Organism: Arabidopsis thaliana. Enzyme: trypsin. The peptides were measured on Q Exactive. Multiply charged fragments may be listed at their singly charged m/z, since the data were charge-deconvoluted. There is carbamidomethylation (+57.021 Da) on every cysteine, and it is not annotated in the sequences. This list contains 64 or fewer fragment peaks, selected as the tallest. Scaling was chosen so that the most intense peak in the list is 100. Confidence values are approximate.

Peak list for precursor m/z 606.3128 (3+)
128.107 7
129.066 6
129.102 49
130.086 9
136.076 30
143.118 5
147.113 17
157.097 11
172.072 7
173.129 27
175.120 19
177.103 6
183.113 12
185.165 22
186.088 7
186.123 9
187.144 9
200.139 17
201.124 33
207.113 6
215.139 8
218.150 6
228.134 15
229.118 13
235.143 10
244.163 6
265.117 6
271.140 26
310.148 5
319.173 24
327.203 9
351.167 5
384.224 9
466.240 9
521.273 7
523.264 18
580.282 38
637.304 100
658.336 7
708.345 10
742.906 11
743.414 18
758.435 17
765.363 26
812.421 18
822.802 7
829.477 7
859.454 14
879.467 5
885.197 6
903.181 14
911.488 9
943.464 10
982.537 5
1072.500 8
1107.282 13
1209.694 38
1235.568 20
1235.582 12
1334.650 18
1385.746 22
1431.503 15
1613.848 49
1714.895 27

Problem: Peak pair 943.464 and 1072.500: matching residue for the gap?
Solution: The gap equals 129.036 and corresponds to glutamate (E), which has a residue mass of 129.043.

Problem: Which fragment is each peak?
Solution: y1 at 147.113; y3 at 351.167; y5 at 521.273; y6 at 658.336; y9 at 943.464; y10 at 1072.500; y11 at 1235.568; y12 at 1334.650; b2 at 157.097; b3 at 271.140; b4 at 384.224; y1-NH3 at 130.086; y2-H2O at 186.123; y9-CH4SO at 879.467; y13-H2O++ at 708.345; a2 at 129.102; internal-VNL at 327.203; imm(Y) at 136.076

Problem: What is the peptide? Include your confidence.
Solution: GVNLVVYEGEVHAVM(ox)GK (confident, 99%)

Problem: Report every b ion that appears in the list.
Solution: b2, b3 and b4.

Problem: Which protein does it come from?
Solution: ABC transporter I family member 6, chloroplastic (ABCI6, Q9CAF5), residues 111 to 127 (not unique: other genes encoding it, 2).